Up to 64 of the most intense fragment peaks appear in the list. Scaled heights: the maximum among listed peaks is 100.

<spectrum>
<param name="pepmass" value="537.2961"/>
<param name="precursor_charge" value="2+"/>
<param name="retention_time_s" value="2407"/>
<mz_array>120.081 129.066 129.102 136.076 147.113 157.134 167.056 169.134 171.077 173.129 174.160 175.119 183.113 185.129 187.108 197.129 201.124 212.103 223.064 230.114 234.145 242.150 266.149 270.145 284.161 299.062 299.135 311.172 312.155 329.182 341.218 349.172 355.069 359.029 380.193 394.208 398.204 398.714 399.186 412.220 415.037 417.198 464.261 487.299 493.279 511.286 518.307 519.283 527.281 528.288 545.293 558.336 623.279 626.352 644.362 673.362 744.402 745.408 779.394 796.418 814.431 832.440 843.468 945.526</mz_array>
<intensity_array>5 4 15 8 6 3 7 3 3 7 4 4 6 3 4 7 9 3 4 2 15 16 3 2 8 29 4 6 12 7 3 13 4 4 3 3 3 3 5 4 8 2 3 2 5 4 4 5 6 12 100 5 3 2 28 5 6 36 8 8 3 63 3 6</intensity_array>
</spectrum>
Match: GALSTVPVDSK (prob. 0.99)
Modifications: none | Formula: C46H80N12O17 | Explained intensity: 70% | Bonds covered: 9 of 10 | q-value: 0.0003 | Organism: Candida albicans | Residues whose order the peaks leave open: G1-A2
Marked peaks:
y5: 545.29
y8: 832.44
y7: 745.41
y6: 644.36
b3: 242.15
y2: 234.15
y1-H2O: 129.10
y3: 349.17
parent-H2O^2: 528.29
int(PVD): 312.16
int(LS): 201.12
int(VP): 197.13
b4: 329.18
int(LS-CO): 173.13
y9: 945.53
int(LS-H2O): 183.11
b4-H2O: 311.17
y1: 147.11
y5-H2O: 527.28
int(PVDS): 399.19
b6-H2O: 511.29
b5-H2O: 412.22
b2: 129.07
y9-H2O^2: 464.26
int(VP-CO): 169.13
int(AL-CO): 157.13
y8-H2O: 814.43
int(AL): 185.13
b7: 626.35

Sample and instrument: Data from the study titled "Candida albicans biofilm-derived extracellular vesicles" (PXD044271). The origin of the sample is Candida albicans. Digested with trypsin. For these measurements the instrument was Q Exactive HF.